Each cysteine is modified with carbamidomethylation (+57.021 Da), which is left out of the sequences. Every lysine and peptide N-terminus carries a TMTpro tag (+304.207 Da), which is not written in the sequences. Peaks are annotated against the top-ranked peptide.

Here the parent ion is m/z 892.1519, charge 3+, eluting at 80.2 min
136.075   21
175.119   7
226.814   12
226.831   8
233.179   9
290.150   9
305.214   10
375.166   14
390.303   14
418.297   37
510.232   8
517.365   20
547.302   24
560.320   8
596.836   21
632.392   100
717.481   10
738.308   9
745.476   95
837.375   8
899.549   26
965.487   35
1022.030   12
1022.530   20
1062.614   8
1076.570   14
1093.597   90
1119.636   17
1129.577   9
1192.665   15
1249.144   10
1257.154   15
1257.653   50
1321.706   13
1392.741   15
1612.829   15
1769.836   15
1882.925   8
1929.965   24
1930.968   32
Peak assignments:
y1+ 175.12
y6+ 1093.60
y6++ 547.30
y7+ 1192.67
y7++ 596.84
y8+ 1321.71
y9+ 1392.74
y11+ 1612.83
y14+ 1929.97
y14++ 965.49
y15++ 1022.03
b1+ 418.30
b2+ 517.37
b3+ 632.39
b4+ 745.48
b6+ 899.55
b7+ 1062.61
b8+ 1119.64
y6-NH3+ 1076.57
a1+ 390.30
a4+ 717.48
internal-PGYG 375.17
Y immonium 136.08
tag ion 305.21
y15++ iso1 1022.53
y14+ iso1 1930.97
Candidate: LVDLPGYGYAEVPEEMKR
P(correct): 0.99
PTMs: only the fixed ones; Theoretical neutral mass: 2673.4333 Da; Share of listed intensity explained: 80%; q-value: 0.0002

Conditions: The digestion used trypsin. Acquisition instrument: Orbitrap Fusion Lumos.